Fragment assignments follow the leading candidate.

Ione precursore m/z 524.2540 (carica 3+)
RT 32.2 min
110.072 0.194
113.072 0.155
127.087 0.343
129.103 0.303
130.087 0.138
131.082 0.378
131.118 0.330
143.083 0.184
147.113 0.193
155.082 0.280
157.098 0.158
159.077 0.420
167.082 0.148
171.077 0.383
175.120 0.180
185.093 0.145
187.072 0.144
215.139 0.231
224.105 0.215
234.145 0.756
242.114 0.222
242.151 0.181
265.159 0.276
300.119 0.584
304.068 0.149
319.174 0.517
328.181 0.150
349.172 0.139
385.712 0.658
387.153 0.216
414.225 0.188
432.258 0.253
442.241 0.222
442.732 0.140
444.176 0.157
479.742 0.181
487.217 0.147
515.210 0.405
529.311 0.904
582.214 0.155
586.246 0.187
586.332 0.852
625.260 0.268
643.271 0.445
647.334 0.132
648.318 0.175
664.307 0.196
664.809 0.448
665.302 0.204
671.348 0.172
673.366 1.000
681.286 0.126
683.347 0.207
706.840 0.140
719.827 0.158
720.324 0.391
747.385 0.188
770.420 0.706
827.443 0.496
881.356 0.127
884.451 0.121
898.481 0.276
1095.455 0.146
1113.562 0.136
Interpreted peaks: 175.120 = y1 +R, 319.174 = y3 +GS, 432.258 = y4 +I, 529.311 = y5 +P, 265.159 = y5++, 586.332 = y6 +G, 673.366 = y7 +S, 770.420 = y8 +P, 385.712 = y8++, 827.443 = y9 +G, 414.225 = y9++, 898.481 = y10 +A, 1113.562 = y13 +SGA, 706.840 = y16++ +P(ox)GE, 159.077 = b2 +GT, 328.181 = y7-H2O++, 131.082 = a2, 127.087 = GP-CO internal, 143.083 = AA internal, 155.082 = GP internal, 157.098 = PS-CO internal, 167.082 = PS-H2O internal, 171.077 = P(ox)G internal, 185.093 = PS internal, 187.072 = GE internal, 224.105 = GPS-H2O internal, 242.114 = GPS internal, 300.119 = P(ox)GE internal, 387.153 = P(ox)GES internal, 444.176 = P(ox)GESG internal, 515.210 = P(ox)GESGA internal
Interpretation: GTP(ox)GESGAAGPSGPIGSR (confidence 65%)
Measured neutral mass: 1569.740 Da

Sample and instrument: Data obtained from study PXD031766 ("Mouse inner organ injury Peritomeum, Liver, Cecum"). In terms of species, the sample is from Mus musculus. NHS-EZ-LINK biotin-labeled matrix pulled down with streptavidin; FASP digestion with Lys-C and trypsin; nano-LC C18 (HSS T3, 105 min gradient) on Q Exactive HF, data-dependent top 10, label-free quantification. The sample: strain: C57BL/6J; genotype: wild type; material: peritoneum; site: original labeled patch; treatment: surface matrix labeling with NHS-biotin and distant injury; time: 24 hours post injury; extract: streptavidin pulldown of biotin-labeled matrix. The peptides result from digestion with trypsin. Precursors were fragmented using HCD; instrument: Q Exactive HF.